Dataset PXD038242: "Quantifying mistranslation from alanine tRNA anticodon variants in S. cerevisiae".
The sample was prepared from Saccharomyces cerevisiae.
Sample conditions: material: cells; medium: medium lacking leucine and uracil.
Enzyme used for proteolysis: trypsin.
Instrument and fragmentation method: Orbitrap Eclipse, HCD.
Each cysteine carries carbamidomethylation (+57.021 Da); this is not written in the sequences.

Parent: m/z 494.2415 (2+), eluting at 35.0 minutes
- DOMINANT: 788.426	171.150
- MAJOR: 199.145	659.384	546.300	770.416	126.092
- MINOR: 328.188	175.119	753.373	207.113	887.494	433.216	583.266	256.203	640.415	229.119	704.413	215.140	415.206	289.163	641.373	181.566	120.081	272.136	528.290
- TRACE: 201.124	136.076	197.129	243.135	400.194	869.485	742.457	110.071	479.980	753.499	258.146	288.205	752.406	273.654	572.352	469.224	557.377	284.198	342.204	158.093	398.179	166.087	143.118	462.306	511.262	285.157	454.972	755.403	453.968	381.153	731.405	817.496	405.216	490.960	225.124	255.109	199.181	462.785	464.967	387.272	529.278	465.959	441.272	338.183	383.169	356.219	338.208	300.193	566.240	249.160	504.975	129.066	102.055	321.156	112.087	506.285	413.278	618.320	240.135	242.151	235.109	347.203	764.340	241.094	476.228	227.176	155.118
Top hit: SFK[Acetyl]NMYR (0.90)
Chemical formula: C44H66N12O12S; Calculated monoisotopic mass: 986.4644 Da; Share of listed intensity explained: 17%; Bond coverage: 5 of 6; Protein: Probable ATP-dependent permease (ADP1, P25371); Protein positions: 784-790; Protein's organism: Saccharomyces cerevisiae; Measured neutral mass: 986.468 Da; Order not shown by the fragments: S1-F2
Peak annotations:
- imm(R-NH3), 112.087
- imm(F), 120.081
- imm(K(ac)-NH3), 126.092
- imm(Y), 136.076
- imm(K(ac)), 143.118
- y1-NH3, 158.093
- y1, 175.119
- a2, 207.113
- b2, 235.109
- y2-NH3, 321.156
- y2, 338.183
- b6-H2O^2, 398.179
- b3, 405.216
- y3, 469.224
- y4-NH3, 566.240
- y4, 583.266
- y5, 753.373